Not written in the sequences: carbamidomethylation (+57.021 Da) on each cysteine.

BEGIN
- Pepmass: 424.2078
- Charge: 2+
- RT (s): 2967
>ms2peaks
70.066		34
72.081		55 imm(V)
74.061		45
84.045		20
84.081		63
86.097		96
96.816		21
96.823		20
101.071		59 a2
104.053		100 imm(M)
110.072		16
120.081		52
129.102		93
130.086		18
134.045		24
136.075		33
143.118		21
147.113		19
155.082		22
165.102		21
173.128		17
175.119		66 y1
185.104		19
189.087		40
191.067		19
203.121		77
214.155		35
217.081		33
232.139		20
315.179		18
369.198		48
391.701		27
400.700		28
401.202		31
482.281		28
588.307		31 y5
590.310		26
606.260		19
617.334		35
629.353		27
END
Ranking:
1) AGMNT(fo)VAR (confidence 0.30)
2) something else (confidence 0.70)

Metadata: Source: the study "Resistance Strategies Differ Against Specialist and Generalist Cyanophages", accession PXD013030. Sample details: organism: Synechococcus; treatment: uninfected. Digestion protease: trypsin. Note that the data were acquired on Q Exactive with HCD fragmentation.